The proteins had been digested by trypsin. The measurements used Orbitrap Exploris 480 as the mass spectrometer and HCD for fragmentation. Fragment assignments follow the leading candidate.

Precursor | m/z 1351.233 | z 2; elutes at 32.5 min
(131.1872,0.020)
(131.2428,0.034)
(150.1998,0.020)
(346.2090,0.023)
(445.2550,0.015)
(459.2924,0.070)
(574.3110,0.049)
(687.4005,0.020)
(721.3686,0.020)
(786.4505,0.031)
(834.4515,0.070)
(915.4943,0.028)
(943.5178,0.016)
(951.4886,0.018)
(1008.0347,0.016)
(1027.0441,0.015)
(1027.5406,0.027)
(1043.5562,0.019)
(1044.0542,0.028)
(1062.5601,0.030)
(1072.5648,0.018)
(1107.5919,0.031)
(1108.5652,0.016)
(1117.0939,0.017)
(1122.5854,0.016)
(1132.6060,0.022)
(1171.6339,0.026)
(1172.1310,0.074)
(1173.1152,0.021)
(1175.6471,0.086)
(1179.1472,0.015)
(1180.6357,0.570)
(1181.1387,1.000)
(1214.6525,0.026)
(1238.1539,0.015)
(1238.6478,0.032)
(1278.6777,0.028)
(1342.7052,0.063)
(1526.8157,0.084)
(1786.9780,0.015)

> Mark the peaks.
  1181.1387 y20²⁺+i
  1180.6357 y20²⁺
  1175.6471 b10
  1526.8157 y13
  1172.1310 y20-NH3²⁺
  459.2924 y4
  1342.7052 precursor-NH3²⁺
  1238.6478 y21²⁺+i
  786.4505 b7
  1062.5601 b9
  915.4943 b8
  1027.5406 y17²⁺+i
  1171.6339 y20-H2O²⁺
  346.2090 y3
  721.3686 int. PPLHEF
  687.4005 y6
  1072.5648 y9
  1008.0347 b17²⁺
  943.5178 y8
  1786.9780 y15
  445.2550 int. PPLH
  1027.0441 y17²⁺
  1238.1539 y21²⁺

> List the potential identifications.
1) LLDPPLHEFLPQTKEQQLDLAQK, probability 0.99

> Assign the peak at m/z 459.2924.
m/z 459.2924 is y4: the last 4 residues (LAQK), charge 1+.

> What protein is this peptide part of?
Pyruvate, phosphate dikinase (Amuc_1974, B2UNS1), residues 658 to 680.

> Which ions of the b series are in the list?
b7, b8, b9, b10 and b17.